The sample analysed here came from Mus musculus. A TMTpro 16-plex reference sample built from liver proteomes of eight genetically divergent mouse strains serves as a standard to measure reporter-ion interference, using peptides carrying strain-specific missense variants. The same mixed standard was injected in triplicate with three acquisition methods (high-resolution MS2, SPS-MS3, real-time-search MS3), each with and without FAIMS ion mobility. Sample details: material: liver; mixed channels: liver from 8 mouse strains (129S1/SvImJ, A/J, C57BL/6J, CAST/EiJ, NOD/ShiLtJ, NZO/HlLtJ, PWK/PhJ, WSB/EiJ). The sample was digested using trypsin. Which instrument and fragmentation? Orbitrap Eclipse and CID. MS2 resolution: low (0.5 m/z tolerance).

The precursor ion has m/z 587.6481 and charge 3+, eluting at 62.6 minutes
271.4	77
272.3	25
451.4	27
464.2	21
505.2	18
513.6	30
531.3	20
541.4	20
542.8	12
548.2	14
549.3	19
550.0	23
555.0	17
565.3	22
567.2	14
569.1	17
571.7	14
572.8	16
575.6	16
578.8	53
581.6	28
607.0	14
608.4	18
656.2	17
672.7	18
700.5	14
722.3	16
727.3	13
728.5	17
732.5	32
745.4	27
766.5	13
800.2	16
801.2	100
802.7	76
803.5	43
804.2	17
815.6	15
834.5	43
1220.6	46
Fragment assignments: {"y4": 541.4, "y4^2": 271.4, "y8^2": 464.2, "b3": 608.4, "b5": 834.5, "b9": 1220.6, "b11^2": 745.4, "precursor-H2O^3": 581.6}
Shortlist: {"[TMTpro]-AECPELSADLRPR": "very strong"}
PTMs: a TMTpro tag on the N-terminus | Theoretical neutral mass: 1759.9212 Da | Bond coverage: 4 of 12 | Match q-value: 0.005 | From protein: Alpha-tocopherol transfer protein (Ttpa, Q8BWP5) | Organism: Mus musculus | Observed mass: 1759.922 Da